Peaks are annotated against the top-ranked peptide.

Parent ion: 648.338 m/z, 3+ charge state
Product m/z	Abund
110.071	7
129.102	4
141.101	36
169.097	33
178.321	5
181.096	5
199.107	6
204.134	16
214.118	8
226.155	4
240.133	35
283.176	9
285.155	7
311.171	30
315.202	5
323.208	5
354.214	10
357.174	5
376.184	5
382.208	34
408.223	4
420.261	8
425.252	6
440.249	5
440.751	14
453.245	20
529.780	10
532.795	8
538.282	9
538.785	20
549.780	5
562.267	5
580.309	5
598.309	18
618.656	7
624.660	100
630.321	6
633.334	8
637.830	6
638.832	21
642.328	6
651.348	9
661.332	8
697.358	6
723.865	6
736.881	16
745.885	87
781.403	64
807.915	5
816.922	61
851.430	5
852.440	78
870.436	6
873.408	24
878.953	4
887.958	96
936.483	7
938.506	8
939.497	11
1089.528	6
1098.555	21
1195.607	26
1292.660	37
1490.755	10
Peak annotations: y2 204.134, y4 376.184, y6 661.332, y8 873.408, y10 1098.555, y10++ 549.780, y11 1195.607, y11++ 598.309, y12 1292.660, y13++ 697.358, y14 1490.755, y14++ 745.885, y15++ 781.403, y16++ 816.922, y17++ 852.440, y18++ 887.958, y19++ 936.483, y19+++ 624.660, b2 169.097, b3 240.133, b4 311.171, b5 382.208, b6 453.245, b8 651.348, b18++ 870.436, y1-H2O 129.102, y12-H2O++ 637.830, y14-H2O++ 736.881, y16-H2O++ 807.915, y18-H2O++ 878.953, b8-H2O 633.334, a2 141.101, a4 283.176, a5 354.214, a6 425.252, precursor-H2O+++ 642.328, internal PT-H2O 181.096, internal PT 199.107, internal AAA 214.118, internal PK 226.155, internal AAAA 285.155, internal PPK 323.208, internal PPPK 420.261, internal KPDV 440.249
Proposed peptide: APAAAAPTPPPKPDVWGDGK, probability 0.99
Modifications: none
Molecular formula: C89H135N23O26
Calculated monoisotopic mass: 1941.9949 Da
Intensity explained: 86%
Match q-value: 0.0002
Precursor neutral mass: 1941.992 Da

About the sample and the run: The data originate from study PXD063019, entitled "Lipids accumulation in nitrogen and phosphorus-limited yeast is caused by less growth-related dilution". The study's record names Yarrowia lipolytica and Rhodotorula toruloides. Cryomilled cells lysed in SDS, reduced, NEM-alkylated, methanol-chloroform precipitated, UPS2 spiked, LysC/trypsin digested, medium-pH reverse-phase fractionated into 24 fractions; label-free DDA on nLC-1200 with Orbitrap Fusion Lumos, 90-min gradient. Sample conditions: strain: IFO0880; material: cells; method: label-free data-dependent acquisition, Orbitrap Fusion Lumos. Proteins were digested with trypsin. For these spectra the fragmentation method was HCD.